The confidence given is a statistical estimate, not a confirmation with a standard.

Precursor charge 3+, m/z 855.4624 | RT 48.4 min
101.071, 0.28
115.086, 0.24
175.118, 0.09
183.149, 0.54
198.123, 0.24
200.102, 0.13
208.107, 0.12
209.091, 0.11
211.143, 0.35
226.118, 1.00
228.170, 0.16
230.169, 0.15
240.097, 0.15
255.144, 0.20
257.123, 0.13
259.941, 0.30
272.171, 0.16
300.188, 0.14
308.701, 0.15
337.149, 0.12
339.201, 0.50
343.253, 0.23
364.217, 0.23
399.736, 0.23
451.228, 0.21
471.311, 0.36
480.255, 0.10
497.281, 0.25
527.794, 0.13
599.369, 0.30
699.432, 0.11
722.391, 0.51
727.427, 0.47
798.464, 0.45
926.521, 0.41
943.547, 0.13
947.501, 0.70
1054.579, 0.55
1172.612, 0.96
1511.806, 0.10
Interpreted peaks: {"101.071": "Q immonium", "175.118": "y1", "183.149": "PL-CO internal", "198.123": "QP-CO internal", "200.102": "QA internal", "211.143": "PL internal", "226.118": "QP internal", "230.169": "whole tag", "255.144": "y2-NH3", "257.123": "QQ internal", "272.171": "y2", "339.201": "QPL internal", "343.253": "b1", "451.228": "QPQP internal", "471.311": "b2", "480.255": "y4-NH3", "497.281": "y4", "599.369": "b3", "699.432": "a4", "722.391": "y6", "727.427": "b4", "798.464": "b5", "926.521": "b6", "947.501": "y8", "1054.579": "b7", "1172.612": "y10"}
Call: (+229.16)-LQQQAQQPLQPQPQPQPQPR (prob. 99%)
Modifications: a TMT 6/10/11-plex tag on the N-terminus
Chemical formula: C109[13C]4H183N34[15N]O33
Species: Mus musculus
Precursor neutral mass: 2563.365 Da
Residues whose order the peaks leave open: P8-Q10, P11-Q12, P13-Q14, P15-Q16, P17-Q18

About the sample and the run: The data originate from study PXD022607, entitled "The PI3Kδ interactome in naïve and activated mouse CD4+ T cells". Derived from Mus musculus. Recorded for this sample: material: CD4+ T cell blasts; extract: streptavidin affinity purification; mixed: p110δ-AviTag vs control pull-down, unstimulated vs TCR-stimulated. Proteolysis was carried out with trypsin. Tandem mass spectra were obtained on Q Exactive Plus by means of HCD fragmentation.